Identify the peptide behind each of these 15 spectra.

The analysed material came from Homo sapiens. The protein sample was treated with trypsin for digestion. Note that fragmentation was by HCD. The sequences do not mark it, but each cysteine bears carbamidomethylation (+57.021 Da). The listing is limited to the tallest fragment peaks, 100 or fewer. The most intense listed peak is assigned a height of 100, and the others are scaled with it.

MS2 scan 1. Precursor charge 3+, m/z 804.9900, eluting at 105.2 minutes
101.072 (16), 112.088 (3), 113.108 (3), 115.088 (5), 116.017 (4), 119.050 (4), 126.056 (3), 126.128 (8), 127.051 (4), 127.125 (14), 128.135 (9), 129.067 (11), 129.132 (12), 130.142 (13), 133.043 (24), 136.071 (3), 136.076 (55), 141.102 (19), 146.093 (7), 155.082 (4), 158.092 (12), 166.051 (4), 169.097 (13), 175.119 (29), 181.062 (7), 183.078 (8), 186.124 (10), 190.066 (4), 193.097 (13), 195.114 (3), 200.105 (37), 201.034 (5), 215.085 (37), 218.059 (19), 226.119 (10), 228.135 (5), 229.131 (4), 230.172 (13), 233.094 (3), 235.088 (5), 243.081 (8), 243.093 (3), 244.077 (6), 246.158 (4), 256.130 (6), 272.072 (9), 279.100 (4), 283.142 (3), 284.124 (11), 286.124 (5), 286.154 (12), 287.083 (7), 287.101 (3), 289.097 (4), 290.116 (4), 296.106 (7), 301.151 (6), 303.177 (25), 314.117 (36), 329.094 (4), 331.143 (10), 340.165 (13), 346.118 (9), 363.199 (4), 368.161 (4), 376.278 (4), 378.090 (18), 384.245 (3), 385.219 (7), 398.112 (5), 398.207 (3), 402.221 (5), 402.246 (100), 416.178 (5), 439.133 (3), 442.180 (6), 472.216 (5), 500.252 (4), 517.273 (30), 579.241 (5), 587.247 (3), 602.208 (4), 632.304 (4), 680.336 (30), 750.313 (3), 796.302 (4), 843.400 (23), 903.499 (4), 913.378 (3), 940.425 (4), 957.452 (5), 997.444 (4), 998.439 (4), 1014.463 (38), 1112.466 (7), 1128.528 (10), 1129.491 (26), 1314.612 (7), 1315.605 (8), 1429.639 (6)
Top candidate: CVAQCGCYDK[Acetyl]DGNYYDVGAR, fairly confident / [Acetyl]-CVAQCGCYDKDGNYYDVGAR, doubtful
Matched peaks (best match):
imm. Q	101.072
imm. R-17	112.088
internal-GA	129.067
a1	133.043
imm. Y	136.076
y1-17	158.092
y1	175.119
internal-CG-28	190.066
internal-AQ	200.105
internal-CG	218.059
internal-VGA	228.135
y2-17	229.131
y2	246.158
internal-YD	279.100
y3-17	286.154
internal-DGN	287.101
internal-QC	289.097
y3	303.177
b3	331.143
internal-QCG	346.118
internal-CGC	378.090
y4-17	385.219
y4	402.246
b4-17	442.180
y5-17	500.252
y5	517.273
b5-17	602.208
y6	680.336
y7	843.400
y9-17	997.444
y9-17 M+1	998.439
y9	1014.463
y10-17	1112.466
y10	1129.491

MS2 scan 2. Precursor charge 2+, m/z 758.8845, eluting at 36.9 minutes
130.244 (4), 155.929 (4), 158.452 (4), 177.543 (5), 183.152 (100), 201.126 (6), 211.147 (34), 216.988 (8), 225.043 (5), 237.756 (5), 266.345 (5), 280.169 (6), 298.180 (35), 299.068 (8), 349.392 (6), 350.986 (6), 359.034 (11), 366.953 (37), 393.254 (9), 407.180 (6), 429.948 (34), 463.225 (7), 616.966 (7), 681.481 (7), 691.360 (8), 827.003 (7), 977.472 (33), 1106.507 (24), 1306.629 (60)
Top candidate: PISLESEANLNSDK, fairly confident
Matched peaks:
a2	183.152
internal-IS	201.126
b2	211.147
b3-18	280.169
b3	298.180
b4-18	393.254
y4	463.225
y9	977.472
y10	1106.507
y12	1306.629

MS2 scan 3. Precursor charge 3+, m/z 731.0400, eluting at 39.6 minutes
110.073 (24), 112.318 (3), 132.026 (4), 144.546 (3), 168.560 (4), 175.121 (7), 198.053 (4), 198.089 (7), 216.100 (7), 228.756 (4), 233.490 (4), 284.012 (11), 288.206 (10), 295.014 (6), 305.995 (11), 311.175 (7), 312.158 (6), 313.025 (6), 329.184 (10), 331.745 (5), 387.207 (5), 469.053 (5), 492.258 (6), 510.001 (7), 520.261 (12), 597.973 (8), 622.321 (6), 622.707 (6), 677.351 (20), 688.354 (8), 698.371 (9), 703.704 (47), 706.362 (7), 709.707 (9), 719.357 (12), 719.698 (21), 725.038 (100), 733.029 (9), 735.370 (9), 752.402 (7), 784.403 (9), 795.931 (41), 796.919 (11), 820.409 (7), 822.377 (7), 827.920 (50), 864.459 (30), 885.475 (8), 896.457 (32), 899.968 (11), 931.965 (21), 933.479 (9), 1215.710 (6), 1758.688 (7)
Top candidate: QSLAHSVDFTRPGTASTM[Oxidation]LR, fairly confident
Matched peaks:
imm. H	110.073
y1	175.121
b2-18	198.089
b2	216.100
y2	288.206
b3-18	311.175
y5^2	312.158
b3	329.184
b5-17	520.261
y12^2	677.351
y19^3	688.354
b7-17	706.362
prec-64^3	709.707
prec-18^3	725.038
y14-64^2	752.402
y14^2	784.403
b8-18	820.409
y15^2	827.920
y16^2	896.457
y17-64^2	899.968
y17^2	931.965

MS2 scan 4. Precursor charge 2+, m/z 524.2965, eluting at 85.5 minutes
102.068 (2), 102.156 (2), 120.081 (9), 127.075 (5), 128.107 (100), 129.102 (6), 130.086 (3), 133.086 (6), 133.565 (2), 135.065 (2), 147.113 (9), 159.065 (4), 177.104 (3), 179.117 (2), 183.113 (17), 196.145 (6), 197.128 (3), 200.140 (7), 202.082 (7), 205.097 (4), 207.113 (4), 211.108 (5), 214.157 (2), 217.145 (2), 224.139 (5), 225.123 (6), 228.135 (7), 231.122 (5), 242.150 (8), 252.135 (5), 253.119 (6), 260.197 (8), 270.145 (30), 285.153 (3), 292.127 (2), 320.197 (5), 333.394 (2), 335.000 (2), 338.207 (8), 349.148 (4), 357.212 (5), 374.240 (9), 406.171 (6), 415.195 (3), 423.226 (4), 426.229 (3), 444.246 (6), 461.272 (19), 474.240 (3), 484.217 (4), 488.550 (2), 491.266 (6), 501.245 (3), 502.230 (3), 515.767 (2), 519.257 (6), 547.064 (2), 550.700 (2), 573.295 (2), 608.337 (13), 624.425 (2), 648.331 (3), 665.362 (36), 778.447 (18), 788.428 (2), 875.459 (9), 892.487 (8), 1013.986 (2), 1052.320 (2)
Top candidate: [Acetyl]-INLGFSNLK, confident
Matched peaks:
imm. F	120.081
a1	128.107
y1-18	129.102
y1-17	130.086
y1	147.113
internal-GF-28	177.104
internal-NL-28	200.140
internal-SN	202.082
internal-GF	205.097
internal-NL	228.135
a2	242.150
b2-18	252.135
b2-17	253.119
y2	260.197
b2	270.145
internal-NLG	285.153
internal-GFS	292.127
internal-FSN	349.148
y3-17	357.212
y3	374.240
internal-GFSN	406.171
b4-17	423.226
y4-17	444.246
y4	461.272
y5	608.337
y6-17	648.331
y6	665.362
y7	778.447
y8-17	875.459
y8	892.487

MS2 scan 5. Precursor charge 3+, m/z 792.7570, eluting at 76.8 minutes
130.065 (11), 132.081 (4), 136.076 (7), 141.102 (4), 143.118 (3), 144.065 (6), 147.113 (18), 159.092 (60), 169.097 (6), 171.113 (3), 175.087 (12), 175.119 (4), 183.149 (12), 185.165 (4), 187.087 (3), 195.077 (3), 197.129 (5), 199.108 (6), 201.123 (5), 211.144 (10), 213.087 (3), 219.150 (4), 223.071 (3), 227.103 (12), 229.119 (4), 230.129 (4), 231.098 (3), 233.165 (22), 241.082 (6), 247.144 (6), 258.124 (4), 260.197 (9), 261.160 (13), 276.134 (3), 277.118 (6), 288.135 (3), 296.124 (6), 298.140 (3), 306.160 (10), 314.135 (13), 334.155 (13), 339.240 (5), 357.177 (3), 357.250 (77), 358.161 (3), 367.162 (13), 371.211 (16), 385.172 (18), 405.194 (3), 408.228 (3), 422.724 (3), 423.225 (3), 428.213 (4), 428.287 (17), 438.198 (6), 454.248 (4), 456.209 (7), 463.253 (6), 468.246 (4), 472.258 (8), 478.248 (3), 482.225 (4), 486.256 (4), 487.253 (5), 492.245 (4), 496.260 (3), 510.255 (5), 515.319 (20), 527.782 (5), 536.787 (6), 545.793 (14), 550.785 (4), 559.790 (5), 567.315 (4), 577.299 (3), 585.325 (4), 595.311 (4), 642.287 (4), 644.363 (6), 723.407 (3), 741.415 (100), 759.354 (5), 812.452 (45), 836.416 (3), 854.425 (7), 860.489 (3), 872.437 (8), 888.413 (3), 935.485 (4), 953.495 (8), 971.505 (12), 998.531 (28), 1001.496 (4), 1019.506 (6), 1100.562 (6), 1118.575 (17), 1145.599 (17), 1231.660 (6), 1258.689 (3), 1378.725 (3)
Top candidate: [Acetyl]-ESKKEDLVFIFWAPESAPLK, confident
Matched peaks:
internal-AP-28	141.102
a1	144.065
y1	147.113
imm. W	159.092
internal-AP	169.097
internal-PL-28	183.149
internal-PE-28	199.108
internal-DL-28	201.123
internal-PL	211.144
internal-VF-28	219.150
internal-PE	227.103
internal-DL	229.119
internal-WA-28	230.129
a2	231.098
internal-FI-28	233.165
b2-18	241.082
internal-VF	247.144
internal-WA	258.124
y2	260.197
internal-FI	261.160
internal-PES-18	296.124
internal-APE	298.140
internal-FW-28	306.160
internal-PES	314.135
internal-FW	334.155
y3-18	339.240
y3	357.250
internal-EDL	358.161
y7^2	371.211
internal-APES	385.172
internal-FWA	405.194
internal-FIF	408.228
b7-17^2	428.213
y4	428.287
internal-PESAP	482.225
b8^2	486.256
y5	515.319
b9-18^2	550.785
b9^2	559.790
internal-PESAPL	595.311
y6	644.363
y7-18	723.407
y7	741.415
b6	759.354
y8	812.452
b7-18	854.425
b7	872.437
b8-18	953.495
b8	971.505
y9	998.531
b17-18^2	1001.496
b9-18	1100.562
b9	1118.575
y10	1145.599
b10	1231.660
y11	1258.689
b11	1378.725

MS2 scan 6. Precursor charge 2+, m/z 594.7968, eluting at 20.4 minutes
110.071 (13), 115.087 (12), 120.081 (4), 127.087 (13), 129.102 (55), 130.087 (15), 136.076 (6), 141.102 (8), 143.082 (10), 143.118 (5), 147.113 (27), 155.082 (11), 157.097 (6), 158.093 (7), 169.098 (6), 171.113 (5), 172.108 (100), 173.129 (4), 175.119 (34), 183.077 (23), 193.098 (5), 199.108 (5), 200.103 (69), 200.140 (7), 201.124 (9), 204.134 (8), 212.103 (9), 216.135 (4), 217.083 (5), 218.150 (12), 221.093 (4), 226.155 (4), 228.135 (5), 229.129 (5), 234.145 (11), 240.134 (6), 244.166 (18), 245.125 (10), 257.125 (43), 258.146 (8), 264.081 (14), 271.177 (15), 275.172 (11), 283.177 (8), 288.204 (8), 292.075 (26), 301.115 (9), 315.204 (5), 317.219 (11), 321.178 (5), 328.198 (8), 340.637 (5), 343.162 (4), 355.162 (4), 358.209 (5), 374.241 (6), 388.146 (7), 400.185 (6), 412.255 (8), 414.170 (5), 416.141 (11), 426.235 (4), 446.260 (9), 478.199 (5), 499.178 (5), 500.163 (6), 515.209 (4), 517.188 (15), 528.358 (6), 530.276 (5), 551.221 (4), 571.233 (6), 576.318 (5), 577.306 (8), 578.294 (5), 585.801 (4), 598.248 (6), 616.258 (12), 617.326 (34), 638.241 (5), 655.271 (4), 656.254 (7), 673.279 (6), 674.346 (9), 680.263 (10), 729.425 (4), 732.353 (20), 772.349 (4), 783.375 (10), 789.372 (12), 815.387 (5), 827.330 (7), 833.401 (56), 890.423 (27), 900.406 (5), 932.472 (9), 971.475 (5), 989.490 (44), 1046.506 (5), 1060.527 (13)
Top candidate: GAAGVTDGNEVAK, confident
Matched peaks:
internal-AA-28	115.087
y1-18	129.102
y1-17	130.087
internal-AA	143.082
internal-VA-28	143.118
y1	147.113
internal-GV	157.097
internal-VA	171.113
a3	172.108
b3	200.103
y2-18	200.140
y2-17	201.124
internal-TD	217.083
y2	218.150
internal-AGV	228.135
a4	229.129
internal-GVT-18	240.134
b4	257.125
internal-GVT	258.146
internal-GNE	301.115
y3	317.219
internal-NEV	343.162
internal-TDGN	388.146
internal-GNEV	400.185
internal-DGNE	416.141
y4	446.260
y6	617.326
y7	732.353
y8-18	815.387
y8	833.401
y9	932.472
y10-18	971.475
y10	989.490
y11	1060.527

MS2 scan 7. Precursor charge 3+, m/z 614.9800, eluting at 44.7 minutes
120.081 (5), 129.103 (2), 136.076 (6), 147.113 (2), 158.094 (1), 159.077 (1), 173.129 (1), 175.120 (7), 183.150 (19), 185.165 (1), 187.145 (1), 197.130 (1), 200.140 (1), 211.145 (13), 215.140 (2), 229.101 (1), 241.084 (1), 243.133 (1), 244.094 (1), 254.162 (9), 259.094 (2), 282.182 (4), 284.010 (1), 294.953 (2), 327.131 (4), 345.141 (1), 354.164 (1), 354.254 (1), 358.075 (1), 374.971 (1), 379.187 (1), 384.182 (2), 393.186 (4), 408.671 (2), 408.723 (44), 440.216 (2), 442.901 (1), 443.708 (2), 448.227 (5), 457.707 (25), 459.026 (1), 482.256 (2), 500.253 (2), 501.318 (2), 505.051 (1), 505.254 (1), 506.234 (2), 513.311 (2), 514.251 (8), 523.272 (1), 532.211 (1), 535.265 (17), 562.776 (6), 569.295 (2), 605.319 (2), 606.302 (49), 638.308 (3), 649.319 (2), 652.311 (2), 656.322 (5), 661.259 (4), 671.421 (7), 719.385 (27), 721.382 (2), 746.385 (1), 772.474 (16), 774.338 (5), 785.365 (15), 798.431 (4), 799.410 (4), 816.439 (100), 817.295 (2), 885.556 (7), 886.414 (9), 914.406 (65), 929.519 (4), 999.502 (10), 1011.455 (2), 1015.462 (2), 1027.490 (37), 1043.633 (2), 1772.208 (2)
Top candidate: PRPMSSEELPLASSWR, confident
Matched peaks:
y1-17	158.094
internal-AS	159.077
y1	175.120
internal-LP-28	183.150
internal-LP	211.145
internal-EL-28	215.140
internal-PM	229.101
internal-EE-18	241.084
internal-EL	243.133
b2	254.162
internal-EE	259.094
internal-PLA	282.182
b7-18^2	384.182
b7^2	393.186
y7^2	408.723
y3	448.227
b8^2	457.707
b4	482.256
b9^2	514.251
internal-PMSSE	532.211
y4	535.265
b10^2	562.776
y5	606.302
b6-18	638.308
b6	656.322
y6	719.385
b7	785.365
y7-18	798.431
y7-17	799.410
y7	816.439
a8	886.414
b8	914.406
y8	929.519
a9	999.502
b9	1027.490

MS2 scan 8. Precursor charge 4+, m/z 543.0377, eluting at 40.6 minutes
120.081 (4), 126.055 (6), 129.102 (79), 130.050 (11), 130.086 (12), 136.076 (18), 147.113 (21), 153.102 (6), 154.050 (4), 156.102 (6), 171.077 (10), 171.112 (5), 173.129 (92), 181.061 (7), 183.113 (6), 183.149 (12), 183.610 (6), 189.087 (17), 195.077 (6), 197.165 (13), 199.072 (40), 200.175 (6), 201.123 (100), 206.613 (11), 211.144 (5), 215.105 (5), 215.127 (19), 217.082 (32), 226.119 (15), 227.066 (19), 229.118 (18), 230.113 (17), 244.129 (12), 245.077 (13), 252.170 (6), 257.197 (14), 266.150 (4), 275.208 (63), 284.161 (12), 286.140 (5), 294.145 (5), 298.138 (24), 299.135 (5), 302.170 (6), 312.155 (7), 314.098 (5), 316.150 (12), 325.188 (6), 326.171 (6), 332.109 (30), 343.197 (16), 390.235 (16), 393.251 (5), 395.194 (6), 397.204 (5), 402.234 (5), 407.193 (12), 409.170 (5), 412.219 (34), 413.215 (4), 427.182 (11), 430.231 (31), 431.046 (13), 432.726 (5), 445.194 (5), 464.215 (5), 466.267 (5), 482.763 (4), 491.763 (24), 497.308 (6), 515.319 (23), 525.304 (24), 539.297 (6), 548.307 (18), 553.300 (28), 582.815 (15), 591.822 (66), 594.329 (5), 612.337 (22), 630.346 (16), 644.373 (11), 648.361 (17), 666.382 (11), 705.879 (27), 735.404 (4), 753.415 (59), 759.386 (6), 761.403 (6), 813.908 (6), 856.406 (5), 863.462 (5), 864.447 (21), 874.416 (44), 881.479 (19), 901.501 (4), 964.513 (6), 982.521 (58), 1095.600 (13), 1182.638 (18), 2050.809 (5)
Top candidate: KVDSLSEDISLTQSIYDKK, confident
Matched peaks:
y1-18	129.102
y1-17	130.086
imm. Y	136.076
y1	147.113
internal-SL-28	173.129
internal-SL-18	183.113
internal-SE-28	189.087
internal-SE-18	199.072
a2	200.175
internal-SL	201.123
b4-18^2	206.613
b2-17	211.144
internal-VD	215.105
internal-SE	217.082
internal-ED-18	227.066
internal-DI	229.118
internal-TQ	230.113
internal-DK	244.129
internal-ED	245.077
y2-18	257.197
y2	275.208
internal-SLT-18	284.161
internal-DSL-18	298.138
internal-SLT	302.170
internal-SED-18	314.098
internal-DSL	316.150
b3-18	325.188
b3-17	326.171
internal-SED	332.109
b3	343.197
y3	390.235
a4	402.234
internal-YDK	407.193
b4-18	412.219
b4	430.231
y7-17^2	432.726
internal-LSED	445.194
y8-18^2	482.763
y8^2	491.763
b5-18	525.304
y9-18^2	539.297
y9^2	548.307
y4	553.300
y10-18^2	582.815
y10^2	591.822
b6-18	612.337
b6	630.346
y11^2	648.361
y5	666.382
y12^2	705.879
y6-18	735.404
y6	753.415
b7	759.386
y14^2	813.908
b8-18	856.406
y7-18	863.462
y7-17	864.447
b8	874.416
y7	881.479
y8-18	964.513
y8	982.521
y9	1095.600
y10	1182.638

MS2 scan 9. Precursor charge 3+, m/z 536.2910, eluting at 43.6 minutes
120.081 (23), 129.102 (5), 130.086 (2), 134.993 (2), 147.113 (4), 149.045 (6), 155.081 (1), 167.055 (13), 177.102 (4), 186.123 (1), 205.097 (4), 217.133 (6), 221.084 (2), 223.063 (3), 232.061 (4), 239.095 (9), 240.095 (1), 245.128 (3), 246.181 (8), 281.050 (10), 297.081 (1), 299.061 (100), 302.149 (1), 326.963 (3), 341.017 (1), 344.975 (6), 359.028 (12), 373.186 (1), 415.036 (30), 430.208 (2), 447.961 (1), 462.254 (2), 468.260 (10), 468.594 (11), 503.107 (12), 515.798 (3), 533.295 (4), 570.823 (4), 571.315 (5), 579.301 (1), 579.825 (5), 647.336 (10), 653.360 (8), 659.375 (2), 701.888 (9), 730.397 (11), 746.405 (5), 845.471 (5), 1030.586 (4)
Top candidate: FGPFQGKVVNASEVK, confident
Matched peaks:
imm. F	120.081
y1-18	129.102
y1-17	130.086
y1	147.113
a2	177.102
b2	205.097
y2	246.181
b3	302.149
b7-17^2	373.186
internal-GPFQ	430.208
y4	462.254
y13^3	468.260
y13^3 M+1	468.594
y10^2	515.798
y5	533.295
y11-18^2	570.823
y11-17^2	571.315
y11^2	579.825
y6	647.336
y12^2	653.360
y13^2	701.888
y14^2	730.397
y7	746.405
y8	845.471
y10	1030.586

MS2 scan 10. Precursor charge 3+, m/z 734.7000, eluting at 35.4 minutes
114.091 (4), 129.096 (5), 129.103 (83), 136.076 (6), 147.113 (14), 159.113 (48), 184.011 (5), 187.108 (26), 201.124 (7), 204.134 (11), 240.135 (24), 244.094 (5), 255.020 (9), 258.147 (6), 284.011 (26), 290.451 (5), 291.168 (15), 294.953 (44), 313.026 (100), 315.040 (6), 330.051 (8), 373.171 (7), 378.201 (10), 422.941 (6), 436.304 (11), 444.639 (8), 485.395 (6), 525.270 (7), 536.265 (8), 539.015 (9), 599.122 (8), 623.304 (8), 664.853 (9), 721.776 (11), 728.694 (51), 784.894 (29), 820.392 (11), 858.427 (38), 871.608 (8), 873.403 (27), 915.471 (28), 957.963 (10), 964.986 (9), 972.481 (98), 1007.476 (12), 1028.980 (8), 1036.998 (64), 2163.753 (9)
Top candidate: KEDLFGRPSQGLYSSSASSGK at M+1, fairly confident
Matched peaks:
y1-18	129.103
imm. Y	136.076
y1	147.113
y2-17	187.108
y2	204.134
b2-18	240.135
b2	258.147
y3	291.168
b3	373.171
y4	378.201
y6	536.265
y7	623.304
b12^2	664.853
prec-17^3	728.694
y16^2	784.894
y17^2	858.427
y9	873.403
y19^2	972.481
y20^2	1036.998

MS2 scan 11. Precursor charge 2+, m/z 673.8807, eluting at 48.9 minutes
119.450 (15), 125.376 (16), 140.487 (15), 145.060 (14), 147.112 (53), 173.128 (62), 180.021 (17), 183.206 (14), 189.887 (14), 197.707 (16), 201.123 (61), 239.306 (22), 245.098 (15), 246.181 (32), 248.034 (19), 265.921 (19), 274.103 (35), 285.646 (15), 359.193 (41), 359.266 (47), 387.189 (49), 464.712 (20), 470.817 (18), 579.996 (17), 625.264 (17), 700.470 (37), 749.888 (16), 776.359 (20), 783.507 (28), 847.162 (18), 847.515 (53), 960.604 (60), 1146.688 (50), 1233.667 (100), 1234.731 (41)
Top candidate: ISGEIM[Oxidation]ELVLVK, confident
Matched peaks:
internal-SG	145.060
y1	147.112
a2	173.128
b2	201.123
y2	246.181
internal-SGE	274.103
a4	359.193
y3	359.266
b4	387.189
y6	700.470
b7	776.359
y11	1233.667

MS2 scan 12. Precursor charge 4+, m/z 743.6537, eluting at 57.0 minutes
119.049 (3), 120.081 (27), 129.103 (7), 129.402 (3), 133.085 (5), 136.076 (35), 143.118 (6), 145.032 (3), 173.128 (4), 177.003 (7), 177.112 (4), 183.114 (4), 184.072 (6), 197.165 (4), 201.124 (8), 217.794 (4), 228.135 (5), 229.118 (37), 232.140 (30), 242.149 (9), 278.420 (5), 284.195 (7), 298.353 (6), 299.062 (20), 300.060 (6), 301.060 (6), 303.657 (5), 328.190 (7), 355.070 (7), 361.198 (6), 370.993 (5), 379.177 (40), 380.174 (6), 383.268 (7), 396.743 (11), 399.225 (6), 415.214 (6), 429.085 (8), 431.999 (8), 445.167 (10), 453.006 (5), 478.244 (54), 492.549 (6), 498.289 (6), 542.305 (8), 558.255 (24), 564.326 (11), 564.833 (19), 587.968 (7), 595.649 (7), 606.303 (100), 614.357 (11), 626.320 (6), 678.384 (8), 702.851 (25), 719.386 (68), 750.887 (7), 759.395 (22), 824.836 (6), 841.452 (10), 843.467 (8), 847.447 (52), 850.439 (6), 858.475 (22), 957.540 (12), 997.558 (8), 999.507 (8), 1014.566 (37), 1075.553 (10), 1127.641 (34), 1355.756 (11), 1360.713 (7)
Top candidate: LGLVFDNVVGIVEVINSQDIQIQVM[Oxidation]GR, confident
Matched peaks:
imm. F	120.081
a2	143.118
internal-VE-28	201.124
internal-IN	228.135
internal-VE	229.118
y2	232.140
internal-IQ	242.149
b3	284.195
y5^2	303.657
y3	379.177
b4	383.268
internal-GIVE	399.225
internal-NSQD	445.167
y4	478.244
y5-64	542.305
y5	606.303
y12^2	702.851
y6	719.386
y13-17^2	750.887
b7	759.395
b8-17	841.452
y7	847.447
b8	858.475
b9	957.540
y18-17^2	999.507
b10	1014.566
y9	1075.553
b11	1127.641
b13	1355.756

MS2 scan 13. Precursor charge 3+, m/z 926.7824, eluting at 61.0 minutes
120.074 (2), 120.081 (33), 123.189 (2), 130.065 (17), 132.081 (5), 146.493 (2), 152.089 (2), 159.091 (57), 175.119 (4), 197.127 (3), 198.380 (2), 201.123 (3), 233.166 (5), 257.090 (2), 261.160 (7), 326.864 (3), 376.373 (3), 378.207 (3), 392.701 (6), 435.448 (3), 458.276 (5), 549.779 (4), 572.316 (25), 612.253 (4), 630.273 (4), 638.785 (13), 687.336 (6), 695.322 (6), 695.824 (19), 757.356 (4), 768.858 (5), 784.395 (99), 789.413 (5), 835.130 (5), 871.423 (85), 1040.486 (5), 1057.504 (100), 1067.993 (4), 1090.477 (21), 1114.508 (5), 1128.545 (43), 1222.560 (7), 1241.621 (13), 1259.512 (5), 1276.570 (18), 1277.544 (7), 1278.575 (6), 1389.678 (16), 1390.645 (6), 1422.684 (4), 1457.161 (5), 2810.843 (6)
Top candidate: LDSQNAQGFEWLFLAWSPDNSPVR at M+1, fairly confident
Matched peaks:
imm. F	120.081
imm. W	159.091
y1	175.119
internal-PV	197.127
a2	201.123
internal-LF-28	233.166
internal-LF	261.160
y7^2	392.701
y4	458.276
y5	572.316
b6-17	612.253
y6	687.336
b7	757.356
y7	784.395
y8	871.423
y9-17	1040.486
y9	1057.504
b10	1090.477
y10	1128.545
y11	1241.621
b11-17	1259.512
b11	1276.570

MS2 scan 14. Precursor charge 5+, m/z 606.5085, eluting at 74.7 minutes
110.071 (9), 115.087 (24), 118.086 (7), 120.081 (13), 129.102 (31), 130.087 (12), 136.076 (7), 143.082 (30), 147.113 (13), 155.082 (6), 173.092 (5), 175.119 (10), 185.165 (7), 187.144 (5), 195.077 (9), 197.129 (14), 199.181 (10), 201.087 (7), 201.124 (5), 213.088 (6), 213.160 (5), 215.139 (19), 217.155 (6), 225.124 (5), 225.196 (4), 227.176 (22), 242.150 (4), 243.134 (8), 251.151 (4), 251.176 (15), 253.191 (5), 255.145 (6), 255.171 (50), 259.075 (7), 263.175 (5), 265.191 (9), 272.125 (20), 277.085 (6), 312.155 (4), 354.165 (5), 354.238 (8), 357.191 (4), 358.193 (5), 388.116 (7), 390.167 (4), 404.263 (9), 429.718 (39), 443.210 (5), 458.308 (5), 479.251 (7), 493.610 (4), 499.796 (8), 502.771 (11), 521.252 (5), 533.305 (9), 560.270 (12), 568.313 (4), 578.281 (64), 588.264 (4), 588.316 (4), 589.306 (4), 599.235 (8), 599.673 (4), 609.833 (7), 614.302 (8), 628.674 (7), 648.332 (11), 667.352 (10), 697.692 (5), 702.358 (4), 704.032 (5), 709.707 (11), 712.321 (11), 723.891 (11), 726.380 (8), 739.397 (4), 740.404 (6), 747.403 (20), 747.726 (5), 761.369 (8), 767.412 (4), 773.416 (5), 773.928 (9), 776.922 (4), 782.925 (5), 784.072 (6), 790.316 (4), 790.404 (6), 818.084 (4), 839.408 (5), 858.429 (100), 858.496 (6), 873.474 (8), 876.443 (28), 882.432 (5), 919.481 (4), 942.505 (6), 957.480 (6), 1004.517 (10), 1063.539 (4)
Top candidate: AAELEM[Oxidation]ELNEHSLVIDTLKEVDETRK, confident
Matched peaks:
imm. H	110.071
a2	115.087
y1-18	129.102
y1-17	130.087
b2	143.082
y1	147.113
b3	272.125
internal-LEM[Oxidation]	390.167
y3	404.263
y7-18^2	429.718
y8^2	502.771
y4	533.305
y10^2	609.833
y5	648.332
y11^2	667.352
y12^2	723.891
y6	747.403
b20^3	761.369
y13^2	773.416
b7	790.316
b15-18^2	839.408
y7-18	858.429
y15^2	873.474
y7	876.443
y8	1004.517
y18^2	1063.539

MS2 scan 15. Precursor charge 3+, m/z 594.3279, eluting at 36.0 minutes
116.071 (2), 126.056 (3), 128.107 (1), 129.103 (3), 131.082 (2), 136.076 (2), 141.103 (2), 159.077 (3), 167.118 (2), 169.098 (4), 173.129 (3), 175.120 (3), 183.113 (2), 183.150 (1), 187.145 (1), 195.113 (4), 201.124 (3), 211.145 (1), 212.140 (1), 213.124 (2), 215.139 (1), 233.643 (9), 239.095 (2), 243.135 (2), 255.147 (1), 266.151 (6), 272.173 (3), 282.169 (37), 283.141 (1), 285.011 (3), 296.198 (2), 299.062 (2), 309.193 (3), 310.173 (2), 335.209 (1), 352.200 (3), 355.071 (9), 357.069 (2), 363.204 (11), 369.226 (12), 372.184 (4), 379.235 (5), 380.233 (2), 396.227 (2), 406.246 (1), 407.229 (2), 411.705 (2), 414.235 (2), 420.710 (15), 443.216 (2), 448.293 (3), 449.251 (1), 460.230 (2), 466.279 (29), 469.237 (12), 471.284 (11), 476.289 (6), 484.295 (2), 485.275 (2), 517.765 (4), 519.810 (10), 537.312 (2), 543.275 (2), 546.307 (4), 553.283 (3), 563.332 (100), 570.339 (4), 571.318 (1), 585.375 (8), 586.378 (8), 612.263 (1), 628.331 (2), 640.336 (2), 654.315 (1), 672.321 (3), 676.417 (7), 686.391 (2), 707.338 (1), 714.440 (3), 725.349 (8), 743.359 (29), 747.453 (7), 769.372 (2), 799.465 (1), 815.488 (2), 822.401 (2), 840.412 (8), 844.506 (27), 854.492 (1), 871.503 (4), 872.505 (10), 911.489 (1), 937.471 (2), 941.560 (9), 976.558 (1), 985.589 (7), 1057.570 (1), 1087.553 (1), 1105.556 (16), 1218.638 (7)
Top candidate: N[Deamidated]GKLEEAPPPALPPPPR, confident
Matched peaks:
internal-AP-28	141.103
internal-PP-28	167.118
internal-AP	169.098
y1	175.120
internal-LP-28	183.150
internal-PP	195.113
internal-LP	211.145
internal-LE-28	215.139
y4^2	233.643
internal-LE	243.135
y2-17	255.147
internal-APP	266.151
y2	272.173
y5^2	282.169
b3-18	283.141
y3-17	352.200
internal-APPP	363.204
y3	369.226
b7^2	372.184
internal-PPAL	379.235
b4-18	396.227
b8-18^2	411.705
b4	414.235
b8^2	420.710
internal-LEEA	443.216
y4-17	449.251
b9-18^2	460.230
y4	466.279
b9^2	469.237
y9^2	471.284
internal-PPPAL	476.289
b10^2	517.765
y10^2	519.810
b5	543.275
y5-17	546.307
b11^2	553.283
y5	563.332
b6-18	654.315
b6	672.321
y6	676.417
b7-18	725.349
b7	743.359
y7	747.453
b8-18	822.401
b8	840.412
y8	844.506
b9	937.471
y9	941.560
b11-18	1087.553
b11	1105.556
b12	1218.638